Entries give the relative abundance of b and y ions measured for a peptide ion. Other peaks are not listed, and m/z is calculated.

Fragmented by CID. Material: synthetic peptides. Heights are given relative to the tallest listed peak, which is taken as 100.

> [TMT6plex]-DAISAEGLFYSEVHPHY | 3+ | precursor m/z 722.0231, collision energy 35
MZ:319.1401 int:15 ann:y2
MZ:326.6637 int:2 ann:y5^2+
MZ:345.1971 int:11 ann:b1
MZ:416.1928 int:34 ann:y3
MZ:434.7010 int:7 ann:y7^2+
MZ:516.2327 int:20 ann:y8^2+
MZ:529.3184 int:21 ann:b3
MZ:553.2518 int:18 ann:y4
MZ:589.7669 int:30 ann:y9^2+
MZ:616.3503 int:19 ann:b4
MZ:646.3090 int:11 ann:y10^2+
MZ:652.3202 int:27 ann:y5
MZ:674.8196 int:16 ann:y11^2+
MZ:687.3875 int:21 ann:b5
MZ:739.3409 int:6 ann:y12^2+
MZ:774.8595 int:1 ann:y13^2+
MZ:781.3628 int:21 ann:y6
MZ:816.4301 int:22 ann:b6
MZ:818.3755 int:6 ann:y14^2+
MZ:868.3948 int:70 ann:y7
MZ:873.4515 int:100 ann:b7
MZ:874.9175 int:79 ann:y15^2+
MZ:910.4361 int:6 ann:y16^2+
MZ:923.4647 int:3 ann:b15^2+
MZ:986.5356 int:74 ann:b8
MZ:991.9941 int:10 ann:b16^2+
MZ:1031.4581 int:65 ann:y8
MZ:1133.6040 int:28 ann:b9
MZ:1178.5265 int:32 ann:y9
MZ:1291.6106 int:2 ann:y10
MZ:1296.6674 int:6 ann:b10
MZ:1348.6321 int:2 ann:y11
MZ:1611.8104 int:3 ann:b13

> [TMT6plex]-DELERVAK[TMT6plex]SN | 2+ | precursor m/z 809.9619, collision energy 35
MZ:345.1971 int:29 ann:b1
MZ:452.2823 int:7 ann:y6^2+
MZ:474.2397 int:14 ann:b2
MZ:573.3456 int:14 ann:y8^2+
MZ:577.3507 int:7 ann:y3
MZ:587.3238 int:7 ann:b3
MZ:637.8669 int:100 ann:y9^2+
MZ:648.3878 int:14 ann:y4
MZ:700.4191 int:43 ann:b8^2+
MZ:716.3664 int:43 ann:b4
MZ:743.9351 int:100 ann:b9^2+
MZ:747.4562 int:14 ann:y5
MZ:872.4675 int:14 ann:b5
MZ:903.5573 int:29 ann:y6
MZ:1042.5730 int:7 ann:b7
MZ:1145.6840 int:7 ann:y8
MZ:1274.7266 int:14 ann:y9

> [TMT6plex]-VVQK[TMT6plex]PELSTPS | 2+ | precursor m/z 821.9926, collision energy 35
MZ:329.2386 int:4 ann:b1
MZ:428.3070 int:3 ann:b2
MZ:505.8418 int:1 ann:b5^2+
MZ:556.3656 int:6 ann:b3
MZ:570.3631 int:18 ann:b6^2+
MZ:626.9051 int:18 ann:b7^2+
MZ:670.4211 int:27 ann:b8^2+
MZ:720.9449 int:78 ann:b9^2+
MZ:730.3618 int:3 ann:y7
MZ:769.4713 int:100 ann:b10^2+
MZ:913.6235 int:10 ann:b4
MZ:1087.6196 int:3 ann:y8
MZ:1139.7189 int:1 ann:b6
MZ:1252.8030 int:1 ann:b7
MZ:1314.7467 int:4 ann:y10
MZ:1339.8350 int:1 ann:b8
MZ:1440.8827 int:3 ann:b9

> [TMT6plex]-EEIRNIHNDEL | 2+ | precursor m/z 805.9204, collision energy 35
MZ:488.2554 int:8 ann:b2
MZ:561.3169 int:33 ann:b7^2+
MZ:562.2964 int:8 ann:y9^2+
MZ:618.3383 int:17 ann:b8^2+
MZ:627.2733 int:17 ann:y5
MZ:675.8518 int:100 ann:b9^2+
MZ:740.3574 int:67 ann:y6
MZ:1123.5854 int:8 ann:y9

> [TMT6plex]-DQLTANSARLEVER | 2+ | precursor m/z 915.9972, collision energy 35
MZ:345.1971 int:5 ann:b1
MZ:403.2299 int:5 ann:y3
MZ:473.2557 int:2 ann:b2
MZ:532.2725 int:1 ann:y4
MZ:586.3398 int:3 ann:b3
MZ:593.8225 int:2 ann:b9^2+
MZ:645.3566 int:3 ann:y5
MZ:679.8730 int:1 ann:y12^2+
MZ:687.3875 int:3 ann:b4
MZ:714.8859 int:5 ann:b11^2+
MZ:743.9023 int:100 ann:y13^2+
MZ:758.4246 int:2 ann:b5
MZ:764.4200 int:3 ann:b12^2+
MZ:801.4577 int:2 ann:y6
MZ:828.9413 int:22 ann:b13^2+
MZ:872.4948 int:6 ann:y7
MZ:959.5269 int:2 ann:y8
MZ:1030.5366 int:2 ann:b8
MZ:1144.6069 int:2 ann:y10
MZ:1186.6378 int:3 ann:b9
MZ:1428.7644 int:6 ann:b11
MZ:1486.7972 int:2 ann:y13
MZ:1656.8755 int:8 ann:b13

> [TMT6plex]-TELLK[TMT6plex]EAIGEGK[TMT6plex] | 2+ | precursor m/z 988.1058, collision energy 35
MZ:331.2179 int:8 ann:b1
MZ:376.2757 int:30 ann:y1
MZ:402.2448 int:4 ann:y6^2+
MZ:433.2972 int:60 ann:y2
MZ:460.2605 int:23 ann:b2
MZ:562.3398 int:8 ann:y3
MZ:573.3445 int:34 ann:b3
MZ:586.8682 int:19 ann:b6^2+
MZ:619.3613 int:100 ann:y4
MZ:622.3867 int:13 ann:b7^2+
MZ:645.3951 int:9 ann:y8^2+
MZ:678.9288 int:8 ann:b8^2+
MZ:686.4286 int:55 ann:b4
MZ:701.9371 int:6 ann:y9^2+
MZ:707.4395 int:8 ann:b9^2+
MZ:732.4453 int:38 ann:y5
MZ:758.4792 int:30 ann:y10^2+
MZ:771.9608 int:21 ann:b10^2+
MZ:800.4716 int:28 ann:b11^2+
MZ:803.4824 int:68 ann:y6
MZ:823.0005 int:28 ann:y11^2+
MZ:932.5250 int:47 ann:y7
MZ:1043.6865 int:36 ann:b5
MZ:1172.7291 int:70 ann:b6
MZ:1243.7662 int:57 ann:b7
MZ:1289.7830 int:34 ann:y8
MZ:1356.8502 int:75 ann:b8
MZ:1402.8669 int:28 ann:y9
MZ:1413.8717 int:17 ann:b9
MZ:1515.9510 int:26 ann:y10
MZ:1542.9143 int:83 ann:b10
MZ:1599.9358 int:28 ann:b11
MZ:1644.9937 int:15 ann:y11

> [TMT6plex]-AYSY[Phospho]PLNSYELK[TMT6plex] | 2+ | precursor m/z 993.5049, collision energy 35
MZ:301.2073 int:11 ann:b1
MZ:376.2757 int:24 ann:y1
MZ:464.2707 int:36 ann:b2
MZ:489.3598 int:28 ann:y2
MZ:551.3027 int:16 ann:b3
MZ:618.4024 int:15 ann:y3
MZ:781.4657 int:15 ann:y4
MZ:794.3323 int:24 ann:b4
MZ:843.4049 int:2 ann:y11^2+
MZ:868.4977 int:28 ann:y5
MZ:891.3851 int:1 ann:b5
MZ:982.5406 int:8 ann:y6
MZ:1004.4692 int:7 ann:b6
MZ:1095.6248 int:3 ann:y7
MZ:1118.5121 int:18 ann:b7
MZ:1192.6775 int:100 ann:y8
MZ:1205.5441 int:2 ann:b8
MZ:1368.6074 int:1 ann:b9
MZ:1435.7072 int:9 ann:y9
MZ:1497.6500 int:22 ann:b10
MZ:1522.7391 int:27 ann:y10
MZ:1610.7341 int:18 ann:b11
MZ:1685.8025 int:18 ann:y11

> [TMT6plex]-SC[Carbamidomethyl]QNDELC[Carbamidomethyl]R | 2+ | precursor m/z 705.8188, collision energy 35
MZ:289.1418 int:2 ann:y4^2+
MZ:317.2022 int:6 ann:b1
MZ:335.1496 int:2 ann:y2
MZ:448.2337 int:21 ann:y3
MZ:467.7060 int:1 ann:y7^2+
MZ:477.2329 int:6 ann:b2
MZ:547.7213 int:1 ann:y8^2+
MZ:577.2762 int:87 ann:y4
MZ:605.2914 int:10 ann:b3
MZ:692.3032 int:5 ann:y5
MZ:719.3344 int:7 ann:b4
MZ:806.3461 int:6 ann:y6
MZ:834.3613 int:100 ann:b5
MZ:934.4047 int:5 ann:y7
MZ:963.4039 int:39 ann:b6
MZ:1076.4880 int:21 ann:b7
MZ:1094.4353 int:8 ann:y8
MZ:1236.5187 int:11 ann:b8

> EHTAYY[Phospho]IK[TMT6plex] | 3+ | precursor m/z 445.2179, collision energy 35
MZ:245.1835 int:12 ann:y2^2+
MZ:301.6321 int:1 ann:b5^2+
MZ:366.6984 int:15 ann:y3^2+
MZ:368.1565 int:2 ann:b3
MZ:376.2757 int:100 ann:y1
MZ:423.1469 int:50 ann:b6^2+
MZ:439.1936 int:12 ann:b4
MZ:479.6890 int:32 ann:b7^2+
MZ:489.3598 int:32 ann:y2
MZ:534.2724 int:1 ann:y6^2+
MZ:602.2569 int:13 ann:b5
MZ:602.8019 int:5 ann:y7^2+
MZ:732.3895 int:3 ann:y3
MZ:845.2866 int:30 ann:b6